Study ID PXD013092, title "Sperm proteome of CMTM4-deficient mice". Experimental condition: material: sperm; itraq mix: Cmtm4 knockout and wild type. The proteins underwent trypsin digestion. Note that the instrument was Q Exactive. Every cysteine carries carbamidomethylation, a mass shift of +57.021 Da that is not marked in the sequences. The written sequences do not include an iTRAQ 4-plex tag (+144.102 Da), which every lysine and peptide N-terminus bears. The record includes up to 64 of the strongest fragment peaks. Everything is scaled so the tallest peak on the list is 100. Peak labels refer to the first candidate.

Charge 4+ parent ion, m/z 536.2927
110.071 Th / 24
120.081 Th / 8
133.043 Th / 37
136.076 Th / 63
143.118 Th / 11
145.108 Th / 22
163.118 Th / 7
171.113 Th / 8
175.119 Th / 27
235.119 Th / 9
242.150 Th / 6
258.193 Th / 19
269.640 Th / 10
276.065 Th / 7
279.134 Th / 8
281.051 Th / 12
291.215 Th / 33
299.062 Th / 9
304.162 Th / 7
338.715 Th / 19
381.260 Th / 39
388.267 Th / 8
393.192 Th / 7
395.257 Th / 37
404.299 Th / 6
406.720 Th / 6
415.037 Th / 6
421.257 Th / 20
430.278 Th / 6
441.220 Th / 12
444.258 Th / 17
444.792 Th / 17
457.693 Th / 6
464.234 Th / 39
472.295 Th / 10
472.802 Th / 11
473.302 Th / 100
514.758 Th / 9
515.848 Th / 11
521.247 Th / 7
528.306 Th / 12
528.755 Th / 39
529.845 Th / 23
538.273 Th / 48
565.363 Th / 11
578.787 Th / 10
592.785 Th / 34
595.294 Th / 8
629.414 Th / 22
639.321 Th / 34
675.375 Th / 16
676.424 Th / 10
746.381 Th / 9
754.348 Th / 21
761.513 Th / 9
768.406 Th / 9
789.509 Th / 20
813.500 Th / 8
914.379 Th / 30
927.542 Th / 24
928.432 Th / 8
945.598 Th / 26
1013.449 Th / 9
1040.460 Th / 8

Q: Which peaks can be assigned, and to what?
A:
- b7++, 473.302
- y4, 538.273
- b5++, 395.257
- imm. C(cam), 133.043
- y5, 639.321
- y7, 914.379
- y1, 175.119
- b7, 945.598
- imm. H, 110.071
- b8++, 529.845
- cleaved tag, 145.108
- y6, 754.348
- b5, 789.509
- b4++, 338.715
- b6++, 444.792
- y3, 441.220
- b9++, 565.363
- internal GL-CO, 143.118
- y4++, 269.640
- b4, 676.424
- a5, 761.513
- y8, 1013.449
- internal PH, 235.119
- internal GL, 171.113
- y2, 304.162
- internal CD, 276.065
- y4-NH3, 521.247
- internal GLA, 242.150
- y7++, 457.693

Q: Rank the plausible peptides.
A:
1. KTTGLVGLAVCDTPHER 99%